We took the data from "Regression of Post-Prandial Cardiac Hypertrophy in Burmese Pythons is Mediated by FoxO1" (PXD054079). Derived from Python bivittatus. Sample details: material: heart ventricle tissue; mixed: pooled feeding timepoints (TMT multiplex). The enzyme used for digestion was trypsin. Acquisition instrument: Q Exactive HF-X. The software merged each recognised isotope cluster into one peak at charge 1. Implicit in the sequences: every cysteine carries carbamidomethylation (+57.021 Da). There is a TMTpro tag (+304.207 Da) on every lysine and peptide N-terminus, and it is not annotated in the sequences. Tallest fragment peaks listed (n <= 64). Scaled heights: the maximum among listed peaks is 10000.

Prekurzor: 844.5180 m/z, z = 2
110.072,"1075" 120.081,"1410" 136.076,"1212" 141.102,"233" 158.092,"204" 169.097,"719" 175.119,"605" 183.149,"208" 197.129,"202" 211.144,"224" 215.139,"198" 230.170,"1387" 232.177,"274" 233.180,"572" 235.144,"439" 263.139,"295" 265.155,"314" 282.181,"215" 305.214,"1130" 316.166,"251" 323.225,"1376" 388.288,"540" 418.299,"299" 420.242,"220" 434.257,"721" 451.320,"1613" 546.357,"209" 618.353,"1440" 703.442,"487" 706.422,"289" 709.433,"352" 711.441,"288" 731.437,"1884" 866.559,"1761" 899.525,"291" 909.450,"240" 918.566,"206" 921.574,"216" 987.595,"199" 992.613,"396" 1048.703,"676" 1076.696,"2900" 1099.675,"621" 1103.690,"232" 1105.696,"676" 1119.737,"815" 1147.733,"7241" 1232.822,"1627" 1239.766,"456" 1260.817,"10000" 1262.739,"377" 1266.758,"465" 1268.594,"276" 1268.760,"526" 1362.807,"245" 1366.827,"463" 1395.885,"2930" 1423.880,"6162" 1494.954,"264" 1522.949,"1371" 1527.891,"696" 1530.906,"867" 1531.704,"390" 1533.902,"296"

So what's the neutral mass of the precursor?
Applying (m/z − 1.00728) × 2 yields 1687.021 Da.

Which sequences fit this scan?
EKPLALYVF
Match probability: 0.99

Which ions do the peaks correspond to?
b6 at 1260.817, b5 at 1147.733, b7 at 1423.880, a7 at 1395.885, b4 at 1076.696, b2 at 866.559, a6 at 1232.822, Imm-F at 120.081, b8 at 1522.949, Imm-Y at 136.076, intact tag at 305.214, a5 at 1119.737, b1 at 434.257, a4 at 1048.703, b7-H2O++ at 703.442, int. YV-CO at 235.144, y2 at 265.155, int. YV at 263.139, a8 at 1494.954, int. PL at 211.144, int. PLA at 282.181, int. PL-CO at 183.149

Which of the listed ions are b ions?
b1, b2, b4, b5, b6, b7 and b8.

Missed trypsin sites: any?
Zero.

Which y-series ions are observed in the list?
y2.

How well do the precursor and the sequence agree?
The m/z calculates to 844.5176, so the error is +0.5 ppm.